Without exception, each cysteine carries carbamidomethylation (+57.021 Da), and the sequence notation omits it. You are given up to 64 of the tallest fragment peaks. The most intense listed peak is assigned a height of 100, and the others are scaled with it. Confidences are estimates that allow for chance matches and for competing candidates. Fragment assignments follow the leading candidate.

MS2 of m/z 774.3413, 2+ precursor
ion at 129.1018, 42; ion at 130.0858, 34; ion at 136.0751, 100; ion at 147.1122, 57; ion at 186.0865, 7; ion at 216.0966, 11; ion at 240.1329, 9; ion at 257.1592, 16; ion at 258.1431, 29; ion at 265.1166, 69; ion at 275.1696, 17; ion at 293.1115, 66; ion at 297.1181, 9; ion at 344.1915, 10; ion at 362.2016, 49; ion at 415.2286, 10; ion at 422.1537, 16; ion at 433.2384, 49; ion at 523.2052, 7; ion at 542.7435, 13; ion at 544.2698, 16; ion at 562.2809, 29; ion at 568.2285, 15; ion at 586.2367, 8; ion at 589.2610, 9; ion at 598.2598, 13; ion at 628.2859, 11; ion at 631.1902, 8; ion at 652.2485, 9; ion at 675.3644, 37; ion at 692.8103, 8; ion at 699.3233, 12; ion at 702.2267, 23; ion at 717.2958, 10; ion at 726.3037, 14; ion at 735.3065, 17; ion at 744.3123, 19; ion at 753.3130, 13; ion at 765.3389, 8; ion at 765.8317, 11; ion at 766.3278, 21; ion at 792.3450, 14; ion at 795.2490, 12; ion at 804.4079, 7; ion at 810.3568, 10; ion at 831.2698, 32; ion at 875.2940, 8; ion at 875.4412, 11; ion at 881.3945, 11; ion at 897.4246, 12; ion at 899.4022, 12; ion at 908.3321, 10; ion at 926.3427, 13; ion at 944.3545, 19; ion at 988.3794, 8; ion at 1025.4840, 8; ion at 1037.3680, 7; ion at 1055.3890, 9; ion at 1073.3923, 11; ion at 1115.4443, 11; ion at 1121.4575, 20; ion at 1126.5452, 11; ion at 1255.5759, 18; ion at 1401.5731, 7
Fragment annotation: y1-H2O = 129.1018 | y1-NH3 = 130.0858 | imm Y = 136.0751 | y1 = 147.1122 | int(SQ) = 216.0966 | y2-H2O = 257.1592 | y2-NH3 = 258.1431 | a2 = 265.1166 | y2 = 275.1696 | b2 = 293.1115 | y3-H2O = 344.1915 | y3 = 362.2016 | y4-H2O = 415.2286 | b3 = 422.1537 | y4 = 433.2384 | b4 = 523.2052 | y5-H2O = 544.2698 | y5 = 562.2809 | y11++ = 628.2859 | y6 = 675.3644 | y12++ = 692.8103 | precursor-H2O++ = 765.3389 | precursor-NH3++ = 765.8317 | y8 = 897.4246 | y9 = 1025.4840 | b9 = 1115.4443 | y11 = 1255.5759 | b12 = 1401.5731
Suggested sequence: YEETQAELEASQK with a sodium ion in place of a proton (+21.982 Da) (unlocalised)
Chance of being right: 0.90
Observed mass: 1546.668 Da

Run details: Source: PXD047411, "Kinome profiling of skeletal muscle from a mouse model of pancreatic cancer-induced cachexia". Sample organism: Mus musculus. The study examines how pancreatic cancer-induced cachexia changes the active kinome of skeletal muscle. Mice received orthotopic pancreatic cancer cells or a sham surgery. Quadriceps muscle was collected when tumour-bearing mice showed cachexia and was profiled by kinase inhibitor bead enrichment and LC-MS/MS. Conditions of this sample: strain: C57BL/6J; material: quadriceps muscle; extract: multiplexed kinase inhibitor bead enrichment. The peptides come from proteins digested with trypsin. The fragmentation method was HCD, and the measurements were made on Q Exactive HF.